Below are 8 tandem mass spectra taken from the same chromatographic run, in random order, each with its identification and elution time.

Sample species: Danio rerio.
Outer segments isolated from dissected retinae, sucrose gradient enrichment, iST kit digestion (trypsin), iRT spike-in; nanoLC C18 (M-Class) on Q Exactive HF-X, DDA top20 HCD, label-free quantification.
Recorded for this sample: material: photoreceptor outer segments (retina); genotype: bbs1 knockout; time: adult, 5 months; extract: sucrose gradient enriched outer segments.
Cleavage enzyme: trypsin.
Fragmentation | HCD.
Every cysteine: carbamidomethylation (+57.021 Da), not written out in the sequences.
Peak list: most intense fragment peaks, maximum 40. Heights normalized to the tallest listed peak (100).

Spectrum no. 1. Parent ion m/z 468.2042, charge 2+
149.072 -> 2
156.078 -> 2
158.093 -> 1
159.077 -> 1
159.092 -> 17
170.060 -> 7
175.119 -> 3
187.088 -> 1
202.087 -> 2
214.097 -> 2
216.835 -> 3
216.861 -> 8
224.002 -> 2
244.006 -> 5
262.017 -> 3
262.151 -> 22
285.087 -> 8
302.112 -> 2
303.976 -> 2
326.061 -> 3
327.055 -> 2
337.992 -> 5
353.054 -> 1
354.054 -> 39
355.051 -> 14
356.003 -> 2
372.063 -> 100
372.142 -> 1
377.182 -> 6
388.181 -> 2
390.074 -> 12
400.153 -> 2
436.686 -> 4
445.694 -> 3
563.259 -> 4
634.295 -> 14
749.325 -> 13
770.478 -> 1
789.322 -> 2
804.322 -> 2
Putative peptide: WDAWDSR - 0.99
Annotated peaks: 175.12 y1 | 262.15 y2 | 377.18 y3 | 563.26 y4 | 634.30 y5 | 749.33 y6 | 302.11 b2 | 158.09 y1-NH3 | 159.09 immonium W
RT: 47.8 min

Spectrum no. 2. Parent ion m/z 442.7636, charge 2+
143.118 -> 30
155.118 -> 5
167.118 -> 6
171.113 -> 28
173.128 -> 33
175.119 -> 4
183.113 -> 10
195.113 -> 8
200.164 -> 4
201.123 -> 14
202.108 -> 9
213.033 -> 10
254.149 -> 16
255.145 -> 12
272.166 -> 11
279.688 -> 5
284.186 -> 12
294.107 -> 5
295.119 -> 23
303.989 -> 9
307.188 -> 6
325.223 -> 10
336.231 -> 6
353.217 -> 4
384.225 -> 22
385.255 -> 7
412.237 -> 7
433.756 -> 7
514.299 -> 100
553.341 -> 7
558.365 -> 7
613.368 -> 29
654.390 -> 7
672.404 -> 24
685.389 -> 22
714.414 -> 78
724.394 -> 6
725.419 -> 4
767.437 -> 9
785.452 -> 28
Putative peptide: VATLDLPR - 0.99
Annotated peaks: 175.12 y1 | 385.26 y3 | 307.19 y5 2+ | 714.41 y6 | 785.45 y7 | 171.11 b2 | 272.17 b3 | 255.15 y2-NH3 | 767.44 y7-H2O | 384.23 y7-H2O 2+ | 254.15 b3-H2O | 143.12 a2 | 433.76 p-H2O 2+
RT: 45.3 min

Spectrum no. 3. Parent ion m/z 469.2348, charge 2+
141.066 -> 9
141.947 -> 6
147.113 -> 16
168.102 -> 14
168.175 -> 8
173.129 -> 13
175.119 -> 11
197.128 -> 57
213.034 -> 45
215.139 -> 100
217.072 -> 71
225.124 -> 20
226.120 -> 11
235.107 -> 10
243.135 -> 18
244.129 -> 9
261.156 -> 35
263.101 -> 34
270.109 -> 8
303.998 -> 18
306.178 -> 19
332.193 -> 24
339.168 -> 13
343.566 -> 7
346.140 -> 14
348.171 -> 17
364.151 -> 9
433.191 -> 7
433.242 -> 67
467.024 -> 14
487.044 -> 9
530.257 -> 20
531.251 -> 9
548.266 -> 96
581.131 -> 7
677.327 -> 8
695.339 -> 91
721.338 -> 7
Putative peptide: ELFDTANK - 0.99
Annotated peaks: 147.11 y1 | 261.16 y2 | 332.19 y3 | 433.24 y4 | 548.27 y5 | 695.34 y6 | 348.17 y6 2+ | 243.14 b2 | 244.13 y2-NH3 | 530.26 y5-H2O | 339.17 y6-H2O 2+ | 225.12 b2-H2O | 215.14 a2 | 235.11 internal FD-CO | 263.10 internal FD | 346.14 internal FDT-H2O | 364.15 internal FDT
RT: 35.7 min

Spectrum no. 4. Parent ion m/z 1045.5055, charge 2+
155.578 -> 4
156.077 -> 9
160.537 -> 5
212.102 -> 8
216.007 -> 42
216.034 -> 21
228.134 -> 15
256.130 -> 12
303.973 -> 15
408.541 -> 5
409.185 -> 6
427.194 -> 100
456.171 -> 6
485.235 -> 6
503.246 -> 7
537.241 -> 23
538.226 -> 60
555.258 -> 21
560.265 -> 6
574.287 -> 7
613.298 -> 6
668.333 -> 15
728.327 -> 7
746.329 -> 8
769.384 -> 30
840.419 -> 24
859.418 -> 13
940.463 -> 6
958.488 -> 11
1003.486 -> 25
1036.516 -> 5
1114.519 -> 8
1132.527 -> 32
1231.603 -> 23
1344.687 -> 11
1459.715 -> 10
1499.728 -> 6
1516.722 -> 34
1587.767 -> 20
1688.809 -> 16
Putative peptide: SSVQTAGDLVEYATIQPSSH - 0.99
Annotated peaks: 156.08 y1 | 427.19 y4 | 555.26 y5 | 668.33 y6 | 769.38 y7 | 840.42 y8 | 1003.49 y9 | 1132.53 y10 | 1231.60 y11 | 1344.69 y12 | 1459.72 y13 | 1516.72 y14 | 1587.77 y15 | 1688.81 y16 | 503.25 b5 | 574.29 b6 | 746.33 b8 | 859.42 b9 | 958.49 b10 | 409.19 y4-H2O | 537.24 y5-H2O | 538.23 y5-NH3 | 1114.52 y10-H2O | 1499.73 y14-NH3 | 256.13 b3-H2O | 485.24 b5-H2O | 613.30 b7-H2O | 728.33 b8-H2O | 940.46 b10-H2O | 1036.52 p-H2O 2+ | 228.13 internal VQ
RT: 73.4 min

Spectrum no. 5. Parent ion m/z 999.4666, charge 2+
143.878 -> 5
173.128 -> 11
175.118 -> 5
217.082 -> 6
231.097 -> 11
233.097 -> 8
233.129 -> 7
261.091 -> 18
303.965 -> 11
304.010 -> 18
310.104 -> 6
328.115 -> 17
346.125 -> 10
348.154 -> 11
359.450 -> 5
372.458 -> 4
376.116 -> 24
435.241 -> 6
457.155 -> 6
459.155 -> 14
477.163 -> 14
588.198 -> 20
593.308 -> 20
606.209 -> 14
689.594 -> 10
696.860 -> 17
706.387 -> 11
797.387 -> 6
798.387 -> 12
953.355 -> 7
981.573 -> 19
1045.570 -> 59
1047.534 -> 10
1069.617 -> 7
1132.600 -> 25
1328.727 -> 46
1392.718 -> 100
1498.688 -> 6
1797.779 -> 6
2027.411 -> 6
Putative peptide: MEDTEPYSPELLSAM[Oxidation]IR - 0.99
Annotated peaks: 175.12 y1 | 435.24 y3 | 593.31 y5 | 706.39 y6 | 1045.57 y9 | 1132.60 y10 | 1392.72 y12 | 696.86 y12 2+ | 261.09 b2 | 376.12 b3 | 477.16 b4 | 606.21 b5 | 953.36 b8 | 981.57 y9-CH4SO | 1328.73 y12-CH4SO | 459.16 b4-H2O | 588.20 b5-H2O | 233.10 a2 | 217.08 internal DT | 231.10 internal TE | 328.12 internal EDT-H2O | 346.13 internal EDT | 348.15 internal PYS
RT: 80.0 min

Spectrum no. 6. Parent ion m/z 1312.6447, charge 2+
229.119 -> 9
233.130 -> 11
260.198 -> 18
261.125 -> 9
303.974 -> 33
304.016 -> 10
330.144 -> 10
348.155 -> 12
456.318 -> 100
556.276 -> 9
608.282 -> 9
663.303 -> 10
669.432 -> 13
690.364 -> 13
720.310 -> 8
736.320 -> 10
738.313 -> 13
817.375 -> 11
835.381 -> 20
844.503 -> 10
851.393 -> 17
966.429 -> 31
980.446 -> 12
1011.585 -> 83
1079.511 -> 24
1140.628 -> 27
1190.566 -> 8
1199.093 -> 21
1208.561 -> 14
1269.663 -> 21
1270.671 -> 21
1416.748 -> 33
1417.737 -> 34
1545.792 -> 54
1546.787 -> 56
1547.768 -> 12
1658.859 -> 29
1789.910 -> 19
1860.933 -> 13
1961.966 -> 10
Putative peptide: VEPYSSTAMIEFEEPASSGGVPVLK - 0.99
Annotated peaks: 260.20 y2 | 456.32 y4 | 669.43 y7 | 1011.59 y11 | 1140.63 y12 | 1269.66 y13 | 1416.75 y14 | 1545.79 y15 | 1658.86 y16 | 1789.91 y17 | 1860.93 y18 | 1961.97 y19 | 229.12 b2 | 663.30 b6 | 835.38 b8 | 966.43 b9 | 1079.51 b10 | 1208.56 b11 | 817.38 b8-H2O | 233.13 internal PY-CO | 261.13 internal PY | 330.14 internal PYS-H2O | 348.16 internal PYS | 1270.67 y13 isotope | 1546.79 y15 isotope
RT: 93.0 min

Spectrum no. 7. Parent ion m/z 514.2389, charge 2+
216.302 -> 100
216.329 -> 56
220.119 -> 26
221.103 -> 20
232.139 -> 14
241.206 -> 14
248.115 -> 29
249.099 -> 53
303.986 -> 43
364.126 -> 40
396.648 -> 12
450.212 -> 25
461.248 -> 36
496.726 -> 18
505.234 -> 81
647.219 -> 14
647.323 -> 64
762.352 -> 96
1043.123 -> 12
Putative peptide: QHDWTQGR - 0.99
Annotated peaks: 232.14 y2 | 461.25 y4 | 647.32 y5 | 762.35 y6 | 450.21 y7 2+ | 248.12 b2-H2O | 249.10 b2-NH3 | 364.13 b3-NH3 | 505.23 p-H2O 2+
RT: 18.6 min

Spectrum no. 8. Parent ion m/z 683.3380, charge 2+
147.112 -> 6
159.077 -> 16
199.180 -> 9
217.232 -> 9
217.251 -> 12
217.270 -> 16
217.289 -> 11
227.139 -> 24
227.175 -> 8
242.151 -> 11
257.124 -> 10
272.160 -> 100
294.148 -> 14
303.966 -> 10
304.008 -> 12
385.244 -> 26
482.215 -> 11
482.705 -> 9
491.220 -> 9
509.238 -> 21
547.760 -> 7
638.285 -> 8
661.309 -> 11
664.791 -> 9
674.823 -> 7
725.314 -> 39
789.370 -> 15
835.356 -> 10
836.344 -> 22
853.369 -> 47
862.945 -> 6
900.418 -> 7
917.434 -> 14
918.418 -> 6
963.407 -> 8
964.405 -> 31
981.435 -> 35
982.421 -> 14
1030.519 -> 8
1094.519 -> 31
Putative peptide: SALLQQSESQM[Oxidation]K - 0.99
Annotated peaks: 147.11 y1 | 294.15 y2 | 509.24 y4 | 638.29 y5 | 725.31 y6 | 853.37 y7 | 981.44 y8 | 491.22 y8 2+ | 1094.52 y9 | 547.76 y9 2+ | 159.08 b2 | 272.16 b3 | 385.24 b4 | 789.37 y7-CH4SO | 835.36 y7-H2O | 836.34 y7-NH3 | 917.43 y8-CH4SO | 963.41 y8-H2O | 964.41 y8-NH3 | 482.22 y8-H2O 2+ | 482.71 y8-NH3 2+ | 1030.52 y9-CH4SO | 674.82 p-NH3 2+ | 199.18 internal LL-CO | 227.18 internal LL | 242.15 internal LQ | 257.12 internal QQ
RT: 28.0 min